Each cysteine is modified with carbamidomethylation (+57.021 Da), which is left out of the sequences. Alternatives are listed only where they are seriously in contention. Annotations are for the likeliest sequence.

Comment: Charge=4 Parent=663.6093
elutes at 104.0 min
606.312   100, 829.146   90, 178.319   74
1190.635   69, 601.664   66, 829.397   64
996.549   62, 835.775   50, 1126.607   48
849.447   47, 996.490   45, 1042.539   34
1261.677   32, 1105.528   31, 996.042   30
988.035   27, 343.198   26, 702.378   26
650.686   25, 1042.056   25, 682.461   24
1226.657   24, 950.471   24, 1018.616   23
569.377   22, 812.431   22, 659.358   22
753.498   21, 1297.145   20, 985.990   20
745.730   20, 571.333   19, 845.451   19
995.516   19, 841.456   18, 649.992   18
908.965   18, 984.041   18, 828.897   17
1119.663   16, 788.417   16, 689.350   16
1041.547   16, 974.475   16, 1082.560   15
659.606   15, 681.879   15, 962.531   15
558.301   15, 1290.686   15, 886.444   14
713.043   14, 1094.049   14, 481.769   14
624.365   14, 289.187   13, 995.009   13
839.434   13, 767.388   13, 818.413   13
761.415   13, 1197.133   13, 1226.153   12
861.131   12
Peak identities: {"y3": 289.187, "y9++": 481.769, "c5": 569.377, "z6": 571.333, "b18+++": 601.664, "c12++": 624.365, "b19+++": 650.686, "parent-NH3++++": 659.358, "parent-NH3++++ 13C": 659.606, "c13++": 681.879, "c6": 682.461, "y7": 702.378, "b22+++": 745.730, "c7": 753.498, "z16++": 767.388, "b23+++": 788.417, "b25+++": 835.775, "c25+++": 841.456, "b17++": 845.451, "y8": 849.447, "z18++": 886.444, "z19++": 950.471, "y9": 962.531, "c19++": 984.041, "z20++": 985.990, "c9": 1018.616, "c20++": 1041.547, "c20++ 13C": 1042.056, "z21++": 1042.539, "c10": 1119.663, "c22++": 1126.607, "c23++": 1190.635, "z24++": 1197.133, "c24++": 1226.153, "c24++ 13C": 1226.657, "c25++": 1261.677, "z13": 1290.686}
Possible sequences:
* NKIPVIAQHTGADSASVIFDAVQAAK (firm, 99%)
Modified residues: none; Error: +0.1 ppm; Intensity explained: 52%; Observed mass: 2650.408 Da; Order taken from the database: N1-K2, I3-V5, G11-A12, S14-V17, A21-V22

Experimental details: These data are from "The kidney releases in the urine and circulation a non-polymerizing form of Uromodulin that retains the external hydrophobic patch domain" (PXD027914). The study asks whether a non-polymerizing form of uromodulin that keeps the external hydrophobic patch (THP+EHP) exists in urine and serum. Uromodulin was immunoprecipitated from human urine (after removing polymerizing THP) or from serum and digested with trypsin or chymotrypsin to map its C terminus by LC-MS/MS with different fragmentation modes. Experimental condition: organism: Homo sapiens; method: Orbitrap Fusion Lumos, trypsin digest, EThcD. The sample was digested using trypsin. Frag. method: EThcD.